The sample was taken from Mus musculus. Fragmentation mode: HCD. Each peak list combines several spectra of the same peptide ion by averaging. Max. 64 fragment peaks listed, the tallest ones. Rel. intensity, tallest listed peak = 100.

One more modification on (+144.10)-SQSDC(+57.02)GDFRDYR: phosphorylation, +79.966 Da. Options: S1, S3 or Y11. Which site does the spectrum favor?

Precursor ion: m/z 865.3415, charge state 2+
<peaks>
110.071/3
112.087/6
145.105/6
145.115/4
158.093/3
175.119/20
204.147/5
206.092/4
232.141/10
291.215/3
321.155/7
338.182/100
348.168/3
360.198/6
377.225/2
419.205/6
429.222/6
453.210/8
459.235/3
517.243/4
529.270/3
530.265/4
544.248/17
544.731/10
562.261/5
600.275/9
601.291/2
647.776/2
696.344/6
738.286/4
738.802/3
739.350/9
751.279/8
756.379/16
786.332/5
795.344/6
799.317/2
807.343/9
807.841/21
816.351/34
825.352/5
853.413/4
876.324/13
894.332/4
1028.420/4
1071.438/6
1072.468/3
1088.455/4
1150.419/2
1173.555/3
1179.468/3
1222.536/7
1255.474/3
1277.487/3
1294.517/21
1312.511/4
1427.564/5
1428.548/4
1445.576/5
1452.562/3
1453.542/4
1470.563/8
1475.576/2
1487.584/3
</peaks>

The modification is on S3: (+144.10)-SQS(+79.97)DC(+57.02)GDFRDYR. S3, not S1, is consistent with b1 at 232.141 and b2 at 360.198. The site that agrees with y2 at 338.182, y8^2 at 544.731 and y5 at 756.379 is S3 and not Y11.

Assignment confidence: confident, 98%
Fragment matches: 112.087 immonium R-NH3; 145.105 whole tag; 158.093 y1-NH3; 175.119 y1; 204.147 a1; 232.141 b1; 321.155 y2-NH3; 338.182 y2; 360.198 b2; 419.205 internal-DFR; 429.222 b3-H3PO4; 453.210 y3; 544.248 b4-H3PO4; 544.731 y8^2; 739.350 y5-NH3; 756.379 y5; 816.351 precursor-H3PO4^2; 876.324 b7-H3PO4; 1071.438 y8-NH3; 1088.455 y8; 1294.517 b10-H3PO4